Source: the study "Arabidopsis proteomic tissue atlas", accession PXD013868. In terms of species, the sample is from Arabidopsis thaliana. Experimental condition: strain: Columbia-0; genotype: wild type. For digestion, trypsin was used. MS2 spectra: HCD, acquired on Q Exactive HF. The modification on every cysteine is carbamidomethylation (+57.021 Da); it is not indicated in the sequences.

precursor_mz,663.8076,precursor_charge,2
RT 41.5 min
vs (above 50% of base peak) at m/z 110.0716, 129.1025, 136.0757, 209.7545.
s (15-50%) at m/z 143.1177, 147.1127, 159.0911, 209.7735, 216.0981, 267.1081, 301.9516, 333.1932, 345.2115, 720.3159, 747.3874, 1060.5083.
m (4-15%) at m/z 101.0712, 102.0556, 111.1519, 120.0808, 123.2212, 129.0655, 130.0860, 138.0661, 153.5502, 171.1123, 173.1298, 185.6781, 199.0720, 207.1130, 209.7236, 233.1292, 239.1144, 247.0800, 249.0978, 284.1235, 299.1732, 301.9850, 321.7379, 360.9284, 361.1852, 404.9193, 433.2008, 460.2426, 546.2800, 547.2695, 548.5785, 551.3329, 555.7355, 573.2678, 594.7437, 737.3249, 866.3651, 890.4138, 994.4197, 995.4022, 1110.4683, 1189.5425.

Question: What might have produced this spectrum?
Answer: HEDNLQEQWK, very strong, 99%

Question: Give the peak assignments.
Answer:
y(1) 147.1127
y(2) 333.1932
y(8) 1060.5083
y(9) 1189.5425
b(2) 267.1081
b(6) 737.3249
b(7) 866.3651
b(8) 994.4197
y(1)-H2O 129.1025
y(1)-NH3 130.0860
y(4)-NH3 573.2678
b(2)-H2O 249.0978
a(2) 239.1144
immonium Q 101.0712
immonium E 102.0556
immonium H 110.0716
immonium W 159.0911